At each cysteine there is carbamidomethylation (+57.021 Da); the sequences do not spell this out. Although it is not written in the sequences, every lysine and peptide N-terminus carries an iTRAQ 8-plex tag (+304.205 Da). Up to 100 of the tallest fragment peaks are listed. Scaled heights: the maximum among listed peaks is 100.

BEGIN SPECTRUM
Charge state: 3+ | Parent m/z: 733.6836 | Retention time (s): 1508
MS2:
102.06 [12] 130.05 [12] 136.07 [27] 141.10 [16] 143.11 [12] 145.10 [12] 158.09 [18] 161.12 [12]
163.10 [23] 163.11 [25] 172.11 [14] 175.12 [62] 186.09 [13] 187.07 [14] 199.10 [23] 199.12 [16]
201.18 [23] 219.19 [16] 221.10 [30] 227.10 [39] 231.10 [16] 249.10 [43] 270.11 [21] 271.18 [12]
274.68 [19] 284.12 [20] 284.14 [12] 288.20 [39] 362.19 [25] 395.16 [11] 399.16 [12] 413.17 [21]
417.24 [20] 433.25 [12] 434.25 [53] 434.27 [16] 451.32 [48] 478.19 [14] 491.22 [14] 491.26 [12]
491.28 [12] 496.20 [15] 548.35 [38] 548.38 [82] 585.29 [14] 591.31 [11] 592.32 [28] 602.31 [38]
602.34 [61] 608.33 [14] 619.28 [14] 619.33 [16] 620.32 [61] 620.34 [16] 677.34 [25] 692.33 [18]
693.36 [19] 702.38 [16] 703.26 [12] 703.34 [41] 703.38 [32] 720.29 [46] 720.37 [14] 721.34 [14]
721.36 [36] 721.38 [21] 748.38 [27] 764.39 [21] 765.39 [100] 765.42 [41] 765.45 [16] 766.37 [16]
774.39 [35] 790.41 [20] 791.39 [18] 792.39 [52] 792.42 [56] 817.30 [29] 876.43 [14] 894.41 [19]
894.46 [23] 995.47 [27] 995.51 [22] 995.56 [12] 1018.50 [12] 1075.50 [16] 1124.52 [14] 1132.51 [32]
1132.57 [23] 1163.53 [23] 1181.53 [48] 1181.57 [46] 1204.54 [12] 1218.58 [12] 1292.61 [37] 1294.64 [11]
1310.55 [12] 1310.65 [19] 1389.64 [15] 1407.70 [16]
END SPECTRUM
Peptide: EGETAPEGETEYGQELR
Probability: 99%
Formula: C85[13C]7H143N24[15N]O37
Monoisotopic mass: 2198.0282 Da
Error: +0.4 ppm
Explained intensity: 36%
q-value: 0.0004
Peak identities: y1 175.12 | y2 288.20 | y3 417.24 | y5 602.34 | y6 765.39 | y7 894.41 | y8 995.47 | y9 1124.52 | y10 1181.53 | b1 434.25 | b2 491.28 | b3 620.32 | b4 721.36 | b5 792.42 | b7 1018.50 | y5-NH3 585.29 | y6-NH3 748.38 | y7-H2O 876.43 | y10-H2O 1163.53 | y12-H2O 1389.64 | b3-H2O 602.31 | b5-H2O 774.39 | a3 592.32 | int(PEG) 284.12 | int(PEGE) 413.17 | imm. E 102.06 | imm. Y 136.07

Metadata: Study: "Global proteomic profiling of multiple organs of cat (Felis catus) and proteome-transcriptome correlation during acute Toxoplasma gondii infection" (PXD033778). Sampled organism(s): Felis catus. The sample: time: 7 days post-infection. The digesting enzyme was trypsin. Mass spectrometer: TripleTOF 5600.